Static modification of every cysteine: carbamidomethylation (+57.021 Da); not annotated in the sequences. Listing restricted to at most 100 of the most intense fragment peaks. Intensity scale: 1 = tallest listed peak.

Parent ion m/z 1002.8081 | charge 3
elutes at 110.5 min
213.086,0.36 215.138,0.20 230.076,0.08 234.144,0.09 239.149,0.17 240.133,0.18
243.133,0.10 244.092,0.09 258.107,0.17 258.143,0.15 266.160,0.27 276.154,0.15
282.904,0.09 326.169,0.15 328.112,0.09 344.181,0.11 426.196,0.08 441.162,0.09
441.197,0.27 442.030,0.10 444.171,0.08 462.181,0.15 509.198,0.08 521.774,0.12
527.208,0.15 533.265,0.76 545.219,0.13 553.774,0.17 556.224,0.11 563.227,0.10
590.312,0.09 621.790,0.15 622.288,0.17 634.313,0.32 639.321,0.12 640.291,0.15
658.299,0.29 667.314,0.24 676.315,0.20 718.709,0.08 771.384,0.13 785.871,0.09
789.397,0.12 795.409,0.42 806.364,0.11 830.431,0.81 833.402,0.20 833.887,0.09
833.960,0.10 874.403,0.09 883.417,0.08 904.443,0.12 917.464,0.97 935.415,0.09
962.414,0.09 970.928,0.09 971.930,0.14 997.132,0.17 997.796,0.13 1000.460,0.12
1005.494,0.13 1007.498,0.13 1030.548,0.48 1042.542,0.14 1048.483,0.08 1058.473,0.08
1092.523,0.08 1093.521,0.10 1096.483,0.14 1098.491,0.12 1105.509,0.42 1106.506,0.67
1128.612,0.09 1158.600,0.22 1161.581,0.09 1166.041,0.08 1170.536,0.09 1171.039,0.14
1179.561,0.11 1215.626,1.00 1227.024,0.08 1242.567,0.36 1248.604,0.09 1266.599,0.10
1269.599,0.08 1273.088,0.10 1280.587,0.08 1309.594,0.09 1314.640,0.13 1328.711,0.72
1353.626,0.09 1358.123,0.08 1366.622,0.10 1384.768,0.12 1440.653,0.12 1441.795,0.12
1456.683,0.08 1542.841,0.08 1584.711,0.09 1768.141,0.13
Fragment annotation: a2 215.138 | b2 243.133 | y2-H2O 258.143 | y2 276.154 | b3-H2O 326.169 | b3 344.181 | y10++ 621.790 | y10++ M+1 622.288 | a5 639.321 | b5 667.314 | b6 795.409 | y6 806.364 | b15-NH3++ 874.403 | y7 935.415 | precursor-NH3+++ 997.132 | y17++ 1000.460 | b8 1007.498 | y8 1048.483 | b19-NH3++ 1092.523 | y9 1105.509 | y19++ 1106.506 | y20++ 1170.536 | y20++ M+1 1171.039 | y10 1242.567 | b22++ 1273.088 | b11 1309.594 | y13 1584.711
Sequence: IETWHKPDMGNLENVHGLEESQWEK
Match confidence: 99%
Modifications: none; Formula: C132H196N36O43S; Theoretical neutral mass: 3005.3978 Da; Source protein: Phosphatidylinositol transfer protein alpha isoform (PITPNA, A0A671Y4W1); Location: 108-132; Organism: Sparus aurata; Order not shown by the fragments: I1-E2, W4-H5, P7-D8, M9-N11, E13-V15, E20-Q22, E24-K25

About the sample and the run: Origin (species): Sparus aurata. Experimental condition: material: skin mucus; treatment: hypoxia. Peptides were produced with trypsin as the protease. Data were collected on Q Exactive.